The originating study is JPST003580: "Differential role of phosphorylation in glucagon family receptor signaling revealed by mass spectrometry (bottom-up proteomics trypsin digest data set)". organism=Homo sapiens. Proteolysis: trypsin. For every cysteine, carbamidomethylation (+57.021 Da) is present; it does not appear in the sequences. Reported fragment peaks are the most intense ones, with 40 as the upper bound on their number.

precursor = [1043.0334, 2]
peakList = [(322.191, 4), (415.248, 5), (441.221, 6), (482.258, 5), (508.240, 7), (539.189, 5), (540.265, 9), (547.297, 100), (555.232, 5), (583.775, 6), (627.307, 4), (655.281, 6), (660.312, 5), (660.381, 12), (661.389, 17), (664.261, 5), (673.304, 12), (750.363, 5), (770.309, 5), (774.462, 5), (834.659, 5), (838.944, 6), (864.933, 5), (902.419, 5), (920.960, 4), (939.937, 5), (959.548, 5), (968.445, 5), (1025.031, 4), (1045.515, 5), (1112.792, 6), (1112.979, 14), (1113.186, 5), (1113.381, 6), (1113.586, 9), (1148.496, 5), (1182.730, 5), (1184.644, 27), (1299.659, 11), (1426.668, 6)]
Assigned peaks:
322.191,y2
540.265,b5-H2O
547.297,y5
660.381,y6
673.304,b6
1184.644,y11
1299.659,y12
Potential peptides: {"ETVLDDLDPENALLPAGFR": "fairly high"}
Modifications: none
Theoretical neutral mass: 2084.0426 Da
Mass error: +4.6 ppm
Matched intensity: 47%
Backbone bonds with an ion: 6 of 18
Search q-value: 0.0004
Protein match: Tropomodulin-3 (TMOD3, Q9NYL9)
Species: Homo sapiens
Precursor neutral mass: 2084.052 Da
Specificity: one end was not made by the enzyme
Order not fixed by the main ion series: E1-D6, P9-L13, P15-G17, F18-R19